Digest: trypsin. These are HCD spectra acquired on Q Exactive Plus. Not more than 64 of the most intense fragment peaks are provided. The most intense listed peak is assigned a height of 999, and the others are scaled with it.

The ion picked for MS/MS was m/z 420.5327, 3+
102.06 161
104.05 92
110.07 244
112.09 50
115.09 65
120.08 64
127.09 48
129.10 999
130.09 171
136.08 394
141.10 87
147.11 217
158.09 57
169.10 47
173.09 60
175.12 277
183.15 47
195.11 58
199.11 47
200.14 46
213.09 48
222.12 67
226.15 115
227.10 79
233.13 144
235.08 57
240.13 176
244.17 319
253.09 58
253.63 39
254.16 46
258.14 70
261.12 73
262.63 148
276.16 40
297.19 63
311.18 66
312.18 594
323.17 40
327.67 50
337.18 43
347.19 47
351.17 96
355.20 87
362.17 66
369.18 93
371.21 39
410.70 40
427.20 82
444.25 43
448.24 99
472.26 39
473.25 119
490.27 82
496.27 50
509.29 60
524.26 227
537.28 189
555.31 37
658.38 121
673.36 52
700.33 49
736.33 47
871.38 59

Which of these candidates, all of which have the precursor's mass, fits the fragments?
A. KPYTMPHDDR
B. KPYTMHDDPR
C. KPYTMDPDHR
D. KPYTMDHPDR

The answer is C, KPYTMDPDHR.

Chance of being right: 99%
Peak annotations:
y1 +R 175.12
y2 +H 312.18
y3 +D 427.20
y4 +P 524.26
y4^2 262.63
y7 +TMD 871.38
b2 +KP 226.15
b3^2 +Y 195.11
b4 +T 490.27
b6 +MD 736.33
y1-NH3 158.09
y4-H2O^2 253.63
b3-H2O 371.21
b4-H2O 472.26
b4-NH3 473.25
internal PYT 362.17
M immonium 104.05
H immonium 110.07
R-NH3 immonium 112.09
Y immonium 136.08